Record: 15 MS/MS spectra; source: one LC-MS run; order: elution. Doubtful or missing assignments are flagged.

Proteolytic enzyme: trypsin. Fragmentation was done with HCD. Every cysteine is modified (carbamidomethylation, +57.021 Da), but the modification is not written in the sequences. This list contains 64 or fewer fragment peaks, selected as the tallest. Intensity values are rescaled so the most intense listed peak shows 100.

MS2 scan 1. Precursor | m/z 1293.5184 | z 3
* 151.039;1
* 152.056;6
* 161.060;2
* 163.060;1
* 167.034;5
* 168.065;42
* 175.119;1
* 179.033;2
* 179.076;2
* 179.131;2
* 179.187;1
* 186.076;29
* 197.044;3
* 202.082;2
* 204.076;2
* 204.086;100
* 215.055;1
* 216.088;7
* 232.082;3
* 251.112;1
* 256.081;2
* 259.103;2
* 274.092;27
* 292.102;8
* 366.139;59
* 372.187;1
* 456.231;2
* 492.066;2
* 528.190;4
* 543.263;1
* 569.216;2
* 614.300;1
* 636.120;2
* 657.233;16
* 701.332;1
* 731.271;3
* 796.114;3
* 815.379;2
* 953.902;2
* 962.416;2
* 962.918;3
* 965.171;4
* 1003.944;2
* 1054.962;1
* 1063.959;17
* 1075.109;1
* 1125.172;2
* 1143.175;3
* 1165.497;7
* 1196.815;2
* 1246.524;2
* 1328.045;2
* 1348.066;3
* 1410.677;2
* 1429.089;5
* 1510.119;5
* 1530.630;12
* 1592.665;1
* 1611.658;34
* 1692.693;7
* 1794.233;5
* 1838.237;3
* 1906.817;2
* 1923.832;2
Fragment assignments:
* 168.065 = HexNAc-2H2O oxonium
* 175.119 = y1
* 186.076 = HexNAc-H2O oxonium
* 202.082 = b2
* 204.086 = HexNAc oxonium
* 259.103 = b3
* 274.092 = NeuAc-H2O oxonium
* 292.102 = NeuAc oxonium
* 366.139 = HexHexNAc oxonium
* 372.187 = b4
* 456.231 = y4
* 528.190 = Hex2HexNAc oxonium
* 543.263 = y5
* 614.300 = y6
* 657.233 = HexHexNAcNeuAc oxonium
* 701.332 = y7
* 815.379 = y8
* 962.416 = Y0++
* 962.918 = Y0++ isotope
* 1063.959 = Y1++
* 1165.497 = Y2++
* 1246.524 = Y3++
* 1923.832 = Y0
Assignment: NSGLYTCQAN(HexNAc5Hex4NeuAc1)NSASGHSR (confidence 90%)

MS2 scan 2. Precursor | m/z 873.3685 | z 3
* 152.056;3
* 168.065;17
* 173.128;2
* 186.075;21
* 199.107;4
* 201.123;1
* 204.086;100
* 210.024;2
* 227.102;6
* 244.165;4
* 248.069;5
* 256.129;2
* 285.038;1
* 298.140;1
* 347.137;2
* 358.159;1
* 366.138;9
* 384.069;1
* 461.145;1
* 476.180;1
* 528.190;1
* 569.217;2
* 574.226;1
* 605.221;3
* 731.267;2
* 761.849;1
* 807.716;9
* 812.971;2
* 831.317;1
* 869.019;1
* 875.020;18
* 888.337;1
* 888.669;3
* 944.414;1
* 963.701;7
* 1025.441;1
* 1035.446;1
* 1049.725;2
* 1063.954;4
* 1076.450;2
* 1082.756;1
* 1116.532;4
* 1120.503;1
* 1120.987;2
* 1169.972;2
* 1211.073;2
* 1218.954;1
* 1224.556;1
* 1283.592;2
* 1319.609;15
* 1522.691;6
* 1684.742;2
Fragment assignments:
* 168.065 = HexNAc-2H2O oxonium
* 186.075 = HexNAc-H2O oxonium
* 204.086 = HexNAc oxonium
* 244.165 = y2
* 366.138 = HexHexNAc oxonium
* 461.145 = b4
* 528.190 = Hex2HexNAc oxonium
* 574.226 = b5
* 761.849 = Y2++
* 1116.532 = Y0
* 1319.609 = Y1
* 1522.691 = Y2
* 1684.742 = Y3
Assignment: N(HexNAc5Hex3)ECGILADPK (confidence 90%)

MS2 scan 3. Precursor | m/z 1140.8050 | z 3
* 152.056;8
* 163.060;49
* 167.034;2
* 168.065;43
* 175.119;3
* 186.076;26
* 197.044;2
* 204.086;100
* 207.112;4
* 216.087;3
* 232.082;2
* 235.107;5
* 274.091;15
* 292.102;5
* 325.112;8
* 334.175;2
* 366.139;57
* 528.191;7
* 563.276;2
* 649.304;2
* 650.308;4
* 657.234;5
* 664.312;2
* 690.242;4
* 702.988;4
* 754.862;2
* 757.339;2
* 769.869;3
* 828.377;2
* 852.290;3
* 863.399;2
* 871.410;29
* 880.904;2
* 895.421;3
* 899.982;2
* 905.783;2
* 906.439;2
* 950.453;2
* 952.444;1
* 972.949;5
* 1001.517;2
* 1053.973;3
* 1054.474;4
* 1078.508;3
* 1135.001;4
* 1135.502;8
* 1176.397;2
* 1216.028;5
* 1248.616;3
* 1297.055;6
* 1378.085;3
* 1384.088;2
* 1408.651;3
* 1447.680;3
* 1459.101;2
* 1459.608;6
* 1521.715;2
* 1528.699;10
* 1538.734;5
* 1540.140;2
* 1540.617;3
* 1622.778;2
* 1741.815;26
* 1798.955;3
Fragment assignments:
* 168.065 = HexNAc-2H2O oxonium
* 175.119 = y1
* 186.076 = HexNAc-H2O oxonium
* 204.086 = HexNAc oxonium
* 207.112 = a2
* 235.107 = b2
* 274.091 = NeuAc-H2O oxonium
* 292.102 = NeuAc oxonium
* 334.175 = b3
* 366.139 = HexHexNAc oxonium
* 528.191 = Hex2HexNAc oxonium
* 657.234 = HexHexNAcNeuAc oxonium
* 664.312 = b6
* 702.988 = Y3+++
* 769.869 = Y0++
* 871.410 = Y1++
* 972.949 = Y2++
* 1053.973 = Y3++
* 1054.474 = Y3++ isotope
* 1135.001 = Y4++
* 1135.502 = Y4++ isotope
* 1216.028 = Y5++
* 1538.734 = Y0
* 1741.815 = Y1
Assignment: AYVCGIQNSVSANR, glycosylated (about 1882 Da of glycan, composition uncertain) (confidence 90%)

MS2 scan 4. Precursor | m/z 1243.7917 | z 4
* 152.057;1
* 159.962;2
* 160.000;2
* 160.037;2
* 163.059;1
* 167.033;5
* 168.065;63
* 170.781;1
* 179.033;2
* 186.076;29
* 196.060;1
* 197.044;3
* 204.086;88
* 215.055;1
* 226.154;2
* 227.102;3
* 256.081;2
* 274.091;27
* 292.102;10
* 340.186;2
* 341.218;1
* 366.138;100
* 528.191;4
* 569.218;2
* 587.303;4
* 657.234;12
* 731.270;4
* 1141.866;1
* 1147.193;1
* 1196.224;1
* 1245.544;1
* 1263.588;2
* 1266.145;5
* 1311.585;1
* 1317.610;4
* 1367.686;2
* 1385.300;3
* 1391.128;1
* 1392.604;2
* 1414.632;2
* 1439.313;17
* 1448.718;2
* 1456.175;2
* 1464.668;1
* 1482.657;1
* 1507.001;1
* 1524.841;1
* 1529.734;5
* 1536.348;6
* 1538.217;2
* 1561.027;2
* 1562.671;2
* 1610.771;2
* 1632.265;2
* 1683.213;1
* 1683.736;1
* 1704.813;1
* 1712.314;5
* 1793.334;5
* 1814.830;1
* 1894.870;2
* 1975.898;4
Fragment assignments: -
Assignment: no reliable match

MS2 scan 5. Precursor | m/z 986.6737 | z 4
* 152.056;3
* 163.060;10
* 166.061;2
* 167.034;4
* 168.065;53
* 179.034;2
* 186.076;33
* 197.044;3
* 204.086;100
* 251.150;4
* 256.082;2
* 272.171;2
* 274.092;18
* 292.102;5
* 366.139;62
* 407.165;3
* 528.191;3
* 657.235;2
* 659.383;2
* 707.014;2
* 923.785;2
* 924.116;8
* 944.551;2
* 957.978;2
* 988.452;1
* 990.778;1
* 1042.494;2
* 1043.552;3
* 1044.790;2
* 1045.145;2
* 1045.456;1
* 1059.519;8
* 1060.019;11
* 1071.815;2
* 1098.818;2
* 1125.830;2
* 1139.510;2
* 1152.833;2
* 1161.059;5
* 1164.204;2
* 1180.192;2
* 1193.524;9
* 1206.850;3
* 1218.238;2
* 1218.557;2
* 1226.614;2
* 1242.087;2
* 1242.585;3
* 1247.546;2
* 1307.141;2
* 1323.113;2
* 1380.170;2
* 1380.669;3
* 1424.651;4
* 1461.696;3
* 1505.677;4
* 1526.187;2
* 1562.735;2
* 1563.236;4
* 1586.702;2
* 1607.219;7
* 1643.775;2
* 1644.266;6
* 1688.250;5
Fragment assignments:
* 168.065 = HexNAc-2H2O oxonium
* 186.076 = HexNAc-H2O oxonium
* 204.086 = HexNAc oxonium
* 251.150 = b2
* 272.171 = y2
* 366.139 = HexHexNAc oxonium
* 528.191 = Hex2HexNAc oxonium
* 659.383 = y6
* 944.551 = y9
* 957.978 = Y0++
* 1059.519 = Y1++
* 1060.019 = Y1++ isotope
* 1161.059 = Y2++
* 1242.087 = Y3++
* 1242.585 = Y3++ isotope
* 1323.113 = Y4++
* 1643.775 = b15
Assignment: IHMDCSNLTALATSKPR carrying about 2029 Da of N-glycan of unsettled composition (confidence 90%)

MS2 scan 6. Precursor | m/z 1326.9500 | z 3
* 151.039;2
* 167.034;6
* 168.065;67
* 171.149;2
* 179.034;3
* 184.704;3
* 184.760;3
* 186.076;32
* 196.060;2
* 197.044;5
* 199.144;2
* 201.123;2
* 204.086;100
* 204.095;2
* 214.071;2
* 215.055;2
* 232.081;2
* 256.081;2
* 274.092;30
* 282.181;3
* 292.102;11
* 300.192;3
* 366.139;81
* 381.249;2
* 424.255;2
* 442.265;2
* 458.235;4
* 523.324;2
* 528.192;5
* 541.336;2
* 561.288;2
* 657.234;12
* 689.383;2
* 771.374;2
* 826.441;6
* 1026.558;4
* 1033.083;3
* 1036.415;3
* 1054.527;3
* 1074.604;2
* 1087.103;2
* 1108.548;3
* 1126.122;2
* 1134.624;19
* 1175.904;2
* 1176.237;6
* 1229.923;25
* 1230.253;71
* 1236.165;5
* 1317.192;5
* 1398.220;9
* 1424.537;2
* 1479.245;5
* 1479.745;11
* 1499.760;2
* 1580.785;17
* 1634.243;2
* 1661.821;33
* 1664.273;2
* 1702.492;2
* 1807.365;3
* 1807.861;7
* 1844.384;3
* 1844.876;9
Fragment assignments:
* 168.065 = HexNAc-2H2O oxonium
* 171.149 = a2
* 186.076 = HexNAc-H2O oxonium
* 199.144 = b2
* 201.123 = internal VT
* 204.086 = HexNAc oxonium
* 274.092 = NeuAc-H2O oxonium
* 282.181 = b3-H2O
* 292.102 = NeuAc oxonium
* 300.192 = b3
* 366.139 = HexHexNAc oxonium
* 381.249 = b4-H2O
* 523.324 = b6-H2O
* 528.192 = Hex2HexNAc oxonium
* 541.336 = b6
* 561.288 = y5
* 657.234 = HexHexNAcNeuAc oxonium
* 689.383 = y6
* 826.441 = y7
* 1026.558 = y9
* 1033.083 = Y0++
* 1134.624 = Y1++
* 1236.165 = Y2++
* 1317.192 = Y3++
* 1398.220 = Y4++
* 1479.245 = Y5++
* 1479.745 = Y5++ isotope
Assignment: VVTVAALGTN(HexNAc4Hex5NeuAc1)ISIHKDEIGK (confidence 90%)

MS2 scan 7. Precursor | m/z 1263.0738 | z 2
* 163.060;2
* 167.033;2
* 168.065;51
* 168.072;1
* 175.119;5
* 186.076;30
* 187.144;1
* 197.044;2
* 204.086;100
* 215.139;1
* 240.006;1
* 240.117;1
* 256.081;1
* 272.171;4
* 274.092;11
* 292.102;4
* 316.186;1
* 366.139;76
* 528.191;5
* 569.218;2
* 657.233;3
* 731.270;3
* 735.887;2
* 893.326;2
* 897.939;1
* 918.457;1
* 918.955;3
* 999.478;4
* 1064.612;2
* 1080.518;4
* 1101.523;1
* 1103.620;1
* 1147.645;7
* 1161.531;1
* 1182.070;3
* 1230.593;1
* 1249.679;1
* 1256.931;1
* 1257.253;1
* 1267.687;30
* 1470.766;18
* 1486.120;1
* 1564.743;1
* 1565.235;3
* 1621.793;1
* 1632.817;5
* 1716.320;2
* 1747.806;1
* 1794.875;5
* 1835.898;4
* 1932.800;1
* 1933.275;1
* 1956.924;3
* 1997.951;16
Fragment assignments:
* 168.065 = HexNAc-2H2O oxonium
* 175.119 = y1
* 186.076 = HexNAc-H2O oxonium
* 187.144 = a2
* 204.086 = HexNAc oxonium
* 215.139 = b2
* 316.186 = b3
* 366.139 = HexHexNAc oxonium
* 528.191 = Hex2HexNAc oxonium
* 735.887 = Y2++
* 897.939 = Y4++
* 1064.612 = Y0
* 1267.687 = Y1
* 1470.766 = Y2
* 1632.817 = Y3
* 1794.875 = Y4
* 1956.924 = Y5
Assignment: TLTLFNVTR, glycosylated (about 1461 Da of glycan, composition uncertain) (confidence 90%)

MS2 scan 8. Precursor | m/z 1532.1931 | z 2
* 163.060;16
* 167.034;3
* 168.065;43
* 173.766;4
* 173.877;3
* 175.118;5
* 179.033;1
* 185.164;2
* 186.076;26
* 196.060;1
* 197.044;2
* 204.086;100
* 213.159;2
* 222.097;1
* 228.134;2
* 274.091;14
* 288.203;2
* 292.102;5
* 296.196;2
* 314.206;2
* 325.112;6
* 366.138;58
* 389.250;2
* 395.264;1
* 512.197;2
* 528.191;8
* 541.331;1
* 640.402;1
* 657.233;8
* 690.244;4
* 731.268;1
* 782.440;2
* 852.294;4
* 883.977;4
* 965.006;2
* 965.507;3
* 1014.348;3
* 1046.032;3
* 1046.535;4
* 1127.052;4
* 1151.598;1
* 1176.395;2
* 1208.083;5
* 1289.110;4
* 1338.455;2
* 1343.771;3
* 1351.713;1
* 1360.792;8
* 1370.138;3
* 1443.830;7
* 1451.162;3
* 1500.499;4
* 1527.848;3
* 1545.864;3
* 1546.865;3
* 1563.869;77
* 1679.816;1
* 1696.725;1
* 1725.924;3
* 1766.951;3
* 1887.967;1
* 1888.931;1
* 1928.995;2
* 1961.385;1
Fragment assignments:
* 168.065 = HexNAc-2H2O oxonium
* 175.118 = y1
* 185.164 = a2
* 186.076 = HexNAc-H2O oxonium
* 204.086 = HexNAc oxonium
* 213.159 = b2
* 228.134 = internal VQ
* 288.203 = y2
* 296.196 = b3-H2O
* 314.206 = b3
* 366.138 = HexHexNAc oxonium
* 389.250 = y3
* 395.264 = b4-H2O
* 528.191 = Hex2HexNAc oxonium
* 541.331 = b5
* 640.402 = b6
* 782.440 = Y1++
* 883.977 = Y2++
* 965.006 = Y3++
* 965.507 = Y3++ isotope
* 1046.032 = Y4++
* 1046.535 = Y4++ isotope
* 1127.052 = Y5++
* 1360.792 = Y0
* 1563.869 = Y1
* 1766.951 = Y2
* 1928.995 = Y3
Assignment: VITVQVANFTLR carrying about 1703 Da of N-glycan of unsettled composition (confidence 90%)

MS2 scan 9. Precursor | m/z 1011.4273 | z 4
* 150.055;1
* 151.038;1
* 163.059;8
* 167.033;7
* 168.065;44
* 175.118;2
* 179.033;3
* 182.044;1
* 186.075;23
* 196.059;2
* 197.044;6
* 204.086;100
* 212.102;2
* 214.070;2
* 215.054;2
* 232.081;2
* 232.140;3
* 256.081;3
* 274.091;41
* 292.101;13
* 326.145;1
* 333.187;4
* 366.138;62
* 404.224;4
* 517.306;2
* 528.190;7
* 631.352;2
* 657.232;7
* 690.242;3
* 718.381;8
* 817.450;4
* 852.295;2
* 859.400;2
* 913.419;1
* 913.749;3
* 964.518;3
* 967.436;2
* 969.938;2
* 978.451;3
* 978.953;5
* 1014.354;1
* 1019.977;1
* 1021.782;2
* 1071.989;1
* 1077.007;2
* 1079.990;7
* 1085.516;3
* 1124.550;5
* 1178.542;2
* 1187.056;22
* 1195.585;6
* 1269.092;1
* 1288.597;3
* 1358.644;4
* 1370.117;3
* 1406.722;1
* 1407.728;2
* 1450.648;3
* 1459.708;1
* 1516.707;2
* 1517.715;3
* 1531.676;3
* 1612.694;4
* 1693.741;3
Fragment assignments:
* 168.065 = HexNAc-2H2O oxonium
* 175.118 = y1
* 186.075 = HexNAc-H2O oxonium
* 204.086 = HexNAc oxonium
* 212.102 = internal PN
* 232.140 = y2
* 274.091 = NeuAc-H2O oxonium
* 292.101 = NeuAc oxonium
* 326.145 = internal PNN
* 333.187 = y3
* 366.138 = HexHexNAc oxonium
* 404.224 = y4
* 517.306 = y5
* 528.190 = Hex2HexNAc oxonium
* 631.352 = y6
* 657.232 = HexHexNAcNeuAc oxonium
* 718.381 = y7
* 817.450 = y8
* 859.400 = Y2+++
* 913.419 = Y3+++
* 913.749 = Y3+++ isotope
* 964.518 = y9
* 967.436 = Y4+++
* 969.938 = y18-NH3++
* 978.451 = y18++
* 978.953 = y18++ isotope
* 1019.977 = y19-H2O++
* 1085.516 = Y0++
* 1124.550 = y10
* 1187.056 = Y1++
* 1195.585 = y11
* 1288.597 = Y2++
* 1358.644 = y12
* 1450.648 = Y4++
* 1516.707 = y14
* 1517.715 = y14 isotope
* 1531.676 = Y5++
Assignment: ITPNNN(HexNAc3Hex6NeuAc1)GTYACFVSNLATGR (confidence 90%)

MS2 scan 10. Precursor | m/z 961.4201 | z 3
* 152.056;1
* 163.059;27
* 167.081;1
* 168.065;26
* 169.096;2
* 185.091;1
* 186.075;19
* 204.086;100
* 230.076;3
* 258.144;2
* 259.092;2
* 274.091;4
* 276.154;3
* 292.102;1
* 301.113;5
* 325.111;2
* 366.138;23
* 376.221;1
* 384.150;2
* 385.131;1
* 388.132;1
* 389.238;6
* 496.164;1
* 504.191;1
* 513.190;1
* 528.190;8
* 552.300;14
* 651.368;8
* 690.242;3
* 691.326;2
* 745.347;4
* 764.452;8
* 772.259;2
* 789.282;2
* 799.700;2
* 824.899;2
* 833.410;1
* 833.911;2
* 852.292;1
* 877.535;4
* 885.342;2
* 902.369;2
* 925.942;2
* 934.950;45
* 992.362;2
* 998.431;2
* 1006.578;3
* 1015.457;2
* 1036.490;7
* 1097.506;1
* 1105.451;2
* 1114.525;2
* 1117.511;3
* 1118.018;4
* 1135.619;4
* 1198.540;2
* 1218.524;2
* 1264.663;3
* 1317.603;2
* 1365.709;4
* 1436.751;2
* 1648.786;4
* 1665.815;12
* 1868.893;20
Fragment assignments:
* 168.065 = HexNAc-2H2O oxonium
* 186.075 = HexNAc-H2O oxonium
* 204.086 = HexNAc oxonium
* 230.076 = b2
* 258.144 = y2-H2O
* 259.092 = internal EE
* 276.154 = y2
* 301.113 = b3
* 366.138 = HexHexNAc oxonium
* 376.221 = internal LVY
* 384.150 = b4-H2O
* 385.131 = b4-NH3
* 388.132 = internal EEE
* 389.238 = y3
* 513.190 = b5-H2O
* 528.190 = Hex2HexNAc oxonium
* 552.300 = y4
* 651.368 = y5
* 691.326 = Y2+++
* 745.347 = Y3+++
* 764.452 = y6
* 772.259 = b7-NH3
* 789.282 = b7
* 833.410 = Y0++
* 833.911 = Y0++ isotope
* 877.535 = y7
* 885.342 = b8-NH3
* 902.369 = b8
* 934.950 = Y1++
* 998.431 = b9-NH3
* 1006.578 = y8
* 1015.457 = b9
* 1036.490 = Y2++
* 1114.525 = b10
* 1117.511 = Y3++
* 1118.018 = Y3++ isotope
* 1135.619 = y9
* 1198.540 = Y4++
* 1264.663 = y10
* 1365.709 = y11
* 1436.751 = y12
* 1665.815 = Y0
* 1868.893 = Y1
Assignment: DNATEEEILVYLEK carrying about 1216 Da of N-glycan of unsettled composition (confidence 90%)

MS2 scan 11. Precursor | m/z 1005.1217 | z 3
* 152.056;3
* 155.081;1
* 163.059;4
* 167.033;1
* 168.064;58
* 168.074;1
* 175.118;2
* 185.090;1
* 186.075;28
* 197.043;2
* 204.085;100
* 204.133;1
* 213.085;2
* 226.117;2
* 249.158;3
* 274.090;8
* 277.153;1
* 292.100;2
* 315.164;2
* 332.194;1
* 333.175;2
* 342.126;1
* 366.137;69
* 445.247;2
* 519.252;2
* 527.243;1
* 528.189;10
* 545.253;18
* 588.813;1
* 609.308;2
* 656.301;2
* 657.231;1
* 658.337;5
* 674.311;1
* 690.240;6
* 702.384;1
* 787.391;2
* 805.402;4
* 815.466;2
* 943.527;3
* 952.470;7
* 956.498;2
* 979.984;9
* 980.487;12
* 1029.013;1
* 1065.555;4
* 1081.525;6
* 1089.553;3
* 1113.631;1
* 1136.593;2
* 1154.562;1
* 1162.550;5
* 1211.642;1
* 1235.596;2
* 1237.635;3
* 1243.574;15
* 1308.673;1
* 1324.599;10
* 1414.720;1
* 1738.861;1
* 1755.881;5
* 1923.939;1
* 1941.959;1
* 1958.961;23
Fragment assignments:
* 168.064 = HexNAc-2H2O oxonium
* 185.090 = internal PD-CO
* 186.075 = HexNAc-H2O oxonium
* 204.085 = HexNAc oxonium
* 204.133 = y2
* 213.085 = internal PD
* 249.158 = a2
* 277.153 = b2
* 315.164 = y3-H2O
* 332.194 = internal AIF
* 333.175 = y3
* 342.126 = internal PDE
* 366.137 = HexHexNAc oxonium
* 519.252 = b5
* 527.243 = y5-H2O
* 528.189 = Hex2HexNAc oxonium
* 545.253 = y5
* 658.337 = y6
* 674.311 = b7-NH3
* 787.391 = b8-NH3
* 805.402 = y7
* 952.470 = y8
* 979.984 = Y1++
* 980.487 = Y1++ isotope
* 1065.555 = y9
* 1081.525 = b10-NH3
* 1136.593 = y10
* 1162.550 = Y3++
* 1211.642 = b11
* 1237.635 = y11
* 1243.574 = Y4++
* 1324.599 = Y5++
* 1755.881 = Y0
* 1958.961 = Y1
Assignment: YLGNATAIFFLPDEGK carrying about 1257 Da of N-glycan of unsettled composition (confidence 90%)

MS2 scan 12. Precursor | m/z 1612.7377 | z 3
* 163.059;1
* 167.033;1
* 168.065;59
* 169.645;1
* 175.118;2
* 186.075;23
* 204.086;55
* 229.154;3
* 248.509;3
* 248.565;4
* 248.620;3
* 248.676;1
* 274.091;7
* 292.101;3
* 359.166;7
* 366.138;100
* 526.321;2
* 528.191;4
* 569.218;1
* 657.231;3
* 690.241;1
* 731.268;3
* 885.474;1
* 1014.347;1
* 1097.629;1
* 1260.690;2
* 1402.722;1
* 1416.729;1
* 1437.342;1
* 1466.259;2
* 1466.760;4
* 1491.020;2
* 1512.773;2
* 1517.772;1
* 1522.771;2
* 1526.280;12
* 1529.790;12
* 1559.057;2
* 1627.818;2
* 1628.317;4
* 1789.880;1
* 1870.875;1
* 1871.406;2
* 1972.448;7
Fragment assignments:
* 168.065 = HexNAc-2H2O oxonium
* 175.118 = y1
* 186.075 = HexNAc-H2O oxonium
* 204.086 = HexNAc oxonium
* 359.166 = b3
* 366.138 = HexHexNAc oxonium
* 528.191 = Hex2HexNAc oxonium
* 885.474 = b8
* 1097.629 = b10
* 1260.690 = b11
* 1512.773 = b14-NH3
* 1526.280 = Y1++
* 1529.790 = b14
* 1627.818 = Y2++
* 1628.317 = Y2++ isotope
* 1789.880 = Y4++
Assignment: RSDSVILNVLYGPDAPTISPLNTSYR carrying about 1988 Da of N-glycan of unsettled composition (confidence 90%)

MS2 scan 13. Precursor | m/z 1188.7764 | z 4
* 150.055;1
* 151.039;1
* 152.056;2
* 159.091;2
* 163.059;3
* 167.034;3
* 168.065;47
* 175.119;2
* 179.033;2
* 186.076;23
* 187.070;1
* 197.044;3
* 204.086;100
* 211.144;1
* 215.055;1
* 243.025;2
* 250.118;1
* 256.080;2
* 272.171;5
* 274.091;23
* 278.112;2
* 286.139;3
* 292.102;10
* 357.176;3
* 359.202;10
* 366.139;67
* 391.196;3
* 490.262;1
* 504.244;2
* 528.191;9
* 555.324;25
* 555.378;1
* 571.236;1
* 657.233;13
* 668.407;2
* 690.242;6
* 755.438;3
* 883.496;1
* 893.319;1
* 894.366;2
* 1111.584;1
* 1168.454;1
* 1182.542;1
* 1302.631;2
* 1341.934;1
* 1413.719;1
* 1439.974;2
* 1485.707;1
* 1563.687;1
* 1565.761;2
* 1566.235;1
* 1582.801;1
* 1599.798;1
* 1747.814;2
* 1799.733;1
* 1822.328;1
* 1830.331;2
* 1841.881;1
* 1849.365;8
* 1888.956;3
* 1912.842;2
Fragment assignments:
* 159.091 = imm. W
* 168.065 = HexNAc-2H2O oxonium
* 175.119 = y1
* 186.076 = HexNAc-H2O oxonium
* 187.070 = b2
* 204.086 = HexNAc oxonium
* 211.144 = internal LP
* 272.171 = y2
* 286.139 = b3
* 357.176 = b4
* 359.202 = y3
* 366.139 = HexHexNAc oxonium
* 504.244 = b5
* 528.191 = Hex2HexNAc oxonium
* 555.324 = y5
* 571.236 = internal PETQD
* 668.407 = y6
* 755.438 = y7
* 883.496 = y8
* 894.366 = b8
* 1111.584 = y10
* 1582.801 = y13
* 1747.814 = Y0++
* 1799.733 = b16
* 1849.365 = Y1++
Assignment: DAVAFTCEPETQDATYLWWVNNQSLPVSPR, glycosylated (about 1257 Da of glycan, composition uncertain) (confidence 90%)

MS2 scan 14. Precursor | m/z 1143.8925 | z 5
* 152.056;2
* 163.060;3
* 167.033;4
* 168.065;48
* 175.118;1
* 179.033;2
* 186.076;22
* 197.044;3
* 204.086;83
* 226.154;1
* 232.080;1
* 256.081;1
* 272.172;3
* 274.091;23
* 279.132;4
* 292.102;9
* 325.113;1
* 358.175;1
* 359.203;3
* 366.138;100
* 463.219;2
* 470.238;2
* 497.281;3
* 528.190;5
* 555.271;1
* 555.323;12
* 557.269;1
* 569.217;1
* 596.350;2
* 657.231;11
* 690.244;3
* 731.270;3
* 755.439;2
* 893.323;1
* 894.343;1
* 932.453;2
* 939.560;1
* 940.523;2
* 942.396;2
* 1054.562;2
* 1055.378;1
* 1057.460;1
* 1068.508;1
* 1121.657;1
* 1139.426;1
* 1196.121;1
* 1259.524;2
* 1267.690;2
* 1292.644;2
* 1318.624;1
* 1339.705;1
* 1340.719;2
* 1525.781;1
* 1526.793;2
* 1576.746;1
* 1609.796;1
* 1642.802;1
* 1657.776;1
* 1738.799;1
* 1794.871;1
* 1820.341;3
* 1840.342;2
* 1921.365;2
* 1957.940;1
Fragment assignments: -
Assignment: none found

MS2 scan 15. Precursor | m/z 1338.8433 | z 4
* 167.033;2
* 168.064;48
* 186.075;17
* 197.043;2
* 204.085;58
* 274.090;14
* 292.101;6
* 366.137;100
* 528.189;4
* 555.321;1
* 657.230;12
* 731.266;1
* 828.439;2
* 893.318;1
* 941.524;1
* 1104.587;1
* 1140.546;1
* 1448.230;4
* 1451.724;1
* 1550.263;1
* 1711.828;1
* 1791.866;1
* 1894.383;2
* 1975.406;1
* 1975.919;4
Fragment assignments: -
Assignment: unassigned